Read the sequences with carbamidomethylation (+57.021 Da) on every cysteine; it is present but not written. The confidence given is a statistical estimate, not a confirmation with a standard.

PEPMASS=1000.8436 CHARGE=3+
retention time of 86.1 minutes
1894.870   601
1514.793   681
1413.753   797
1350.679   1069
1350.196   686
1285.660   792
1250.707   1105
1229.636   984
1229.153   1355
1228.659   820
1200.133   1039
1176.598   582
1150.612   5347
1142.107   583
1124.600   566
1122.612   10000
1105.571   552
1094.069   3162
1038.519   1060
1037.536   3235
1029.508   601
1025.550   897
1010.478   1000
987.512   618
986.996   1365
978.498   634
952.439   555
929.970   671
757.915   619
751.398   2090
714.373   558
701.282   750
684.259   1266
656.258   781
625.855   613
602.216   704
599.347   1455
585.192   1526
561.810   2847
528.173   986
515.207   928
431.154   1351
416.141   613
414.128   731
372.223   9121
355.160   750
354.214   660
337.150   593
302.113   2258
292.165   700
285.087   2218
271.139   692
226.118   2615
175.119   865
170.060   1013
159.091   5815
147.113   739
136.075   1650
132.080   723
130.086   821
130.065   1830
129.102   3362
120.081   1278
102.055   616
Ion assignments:
102.055,Imm-E
129.102,y1-H2O
130.086,y1-NH3
136.075,Imm-Y
147.113,y1
159.091,Imm-W
226.118,int PQ
271.139,int NGV
292.165,int YK
302.113,b2
354.214,y3-H2O
372.223,y3
416.141,int DENG
431.154,b3
528.173,b4-NH3
561.810,y10++
585.192,b5-NH3
599.347,y5
602.216,b5
625.855,y11++
684.259,b6-NH3
701.282,b6
714.373,y6
757.915,y13++
929.970,y16++
978.498,y17-NH3++
986.996,y17++
1010.478,b9-H2O
1025.550,y9
1037.536,y18++
1094.069,y19++
1105.571,y10-NH3
1122.612,y10
1142.107,y20-NH3++
1150.612,y20++
1200.133,y21++
1228.659,y22++
1229.153,y22++ M+1
1250.707,y11
1285.660,y23++
1350.196,y24++
1413.753,y12
1514.793,y13
Likeliest peptide: WDENGVLLTNGTWTYKPPTIDNIPQK
Posterior probability: 0.99
Mods: none | Formula: C137H206N34O42 | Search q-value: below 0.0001 | Source protein: FAD-binding PCMH-type domain-containing protein (MARPO_0013s0153, A0A2R6XIP6) | Protein positions: 1322-1347 | Taxon: Marchantia polymorpha | Precursor neutral mass: 2999.509 Da

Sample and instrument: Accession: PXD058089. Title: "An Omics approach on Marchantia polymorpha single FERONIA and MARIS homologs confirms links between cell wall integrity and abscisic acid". Biological source: Marchantia polymorpha. The sample: run type: fraction series; material: thallus with rhizoids; pooled conditions: Tak-1, Tak-2, Mpfer-1, Mpmri-1; extract: strong cation exchange fractionation; fraction: SCX fraction 8. The proteins had been digested by trypsin. These are HCD spectra acquired on Q Exactive Plus.